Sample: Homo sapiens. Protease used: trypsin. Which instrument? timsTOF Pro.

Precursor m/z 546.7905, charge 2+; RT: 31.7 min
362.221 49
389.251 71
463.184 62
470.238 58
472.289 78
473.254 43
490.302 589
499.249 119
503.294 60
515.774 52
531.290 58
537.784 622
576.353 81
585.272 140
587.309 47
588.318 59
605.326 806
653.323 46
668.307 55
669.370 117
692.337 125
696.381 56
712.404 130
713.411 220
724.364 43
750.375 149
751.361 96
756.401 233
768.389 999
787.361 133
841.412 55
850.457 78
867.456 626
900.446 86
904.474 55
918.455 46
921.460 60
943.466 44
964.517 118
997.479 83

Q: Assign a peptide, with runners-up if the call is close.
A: QPVYDTTIR - 99%

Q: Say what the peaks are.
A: 768.389 y6; 605.326 y5; 867.456 y7; 537.784 parent-H2O²⁺; 490.302 y4; 750.375 y6-H2O; 585.272 b5-H2O; 787.361 b7-H2O; 964.517 y8; 751.361 y6-NH3; 900.446 b8-H2O; 472.289 y4-H2O; 389.251 y3; 470.238 b4-H2O; 587.309 y5-H2O; 918.455 b8

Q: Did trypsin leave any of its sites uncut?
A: Zero missed sites.

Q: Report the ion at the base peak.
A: m/z 768.389 is assigned as y6, that is, the last 6 residues (YDTTIR), charge 1+.